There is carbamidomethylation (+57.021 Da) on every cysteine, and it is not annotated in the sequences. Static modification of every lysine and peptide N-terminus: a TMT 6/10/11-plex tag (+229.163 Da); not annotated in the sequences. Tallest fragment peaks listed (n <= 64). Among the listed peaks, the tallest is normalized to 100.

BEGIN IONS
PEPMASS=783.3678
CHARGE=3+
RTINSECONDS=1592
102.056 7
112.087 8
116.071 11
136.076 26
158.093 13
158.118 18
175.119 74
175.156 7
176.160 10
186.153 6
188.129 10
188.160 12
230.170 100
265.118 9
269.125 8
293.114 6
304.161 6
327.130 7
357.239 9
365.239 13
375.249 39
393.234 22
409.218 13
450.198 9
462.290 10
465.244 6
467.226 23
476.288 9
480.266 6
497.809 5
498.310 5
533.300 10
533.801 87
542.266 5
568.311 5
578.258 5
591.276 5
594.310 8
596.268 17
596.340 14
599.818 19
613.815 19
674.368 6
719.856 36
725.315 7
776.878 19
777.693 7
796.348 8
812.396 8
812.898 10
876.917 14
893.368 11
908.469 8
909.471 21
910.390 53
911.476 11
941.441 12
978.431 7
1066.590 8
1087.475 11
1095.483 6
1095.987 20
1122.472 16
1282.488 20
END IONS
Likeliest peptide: YSNKDCPDNAEEYER
Conf.: almost certain
Molecular formula: C93[13C]8H152N24[15N]2O36S; Calculated monoisotopic mass: 2347.0792 Da; Backbone bonds with an ion: 13 of 14; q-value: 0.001
Explained peaks: 175.119 y1, 304.161 y2, 467.226 y3, 596.268 y4, 725.315 y5, 796.348 y6, 910.390 y7, 1122.472 y9, 978.431 y14++, 393.234 b1, 480.266 b2, 594.310 b3, 476.288 b4++, 1066.590 b5, 533.801 b5++, 613.815 b6++, 719.856 b8++, 776.878 b9++, 812.396 b10++, 876.917 b11++, 941.441 b12++, 158.093 y1-NH3, 450.198 y3-NH3, 578.258 y4-H2O, 893.368 y7-NH3, 365.239 a1, 777.693 precursor-NH3+++, 265.118 EY-CO internal, 293.114 EY internal, 327.130 PDN internal, 674.368 SNKD internal, 102.056 immonium E, 112.087 immonium R-NH3, 136.076 immonium Y, 230.170 cleaved tag, 812.898 b10++ isotope

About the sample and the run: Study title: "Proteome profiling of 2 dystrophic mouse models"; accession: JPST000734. The sample comes from Mus musculus. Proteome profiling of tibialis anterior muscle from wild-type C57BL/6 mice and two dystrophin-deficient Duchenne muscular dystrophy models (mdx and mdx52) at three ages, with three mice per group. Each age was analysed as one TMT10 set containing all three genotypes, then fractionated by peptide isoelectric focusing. Experimental condition: strain: C57BL/6 background; material: tibialis anterior muscle; health: mixed: healthy and Duchenne muscular dystrophy models; time: 16 weeks of age; multiplexed genotypes: wild type, mdx, mdx52 (3 mice each); fraction: IEF fraction 32. The enzyme used for digestion was trypsin. Instrument used: Q Exactive. Fragmentation used: HCD.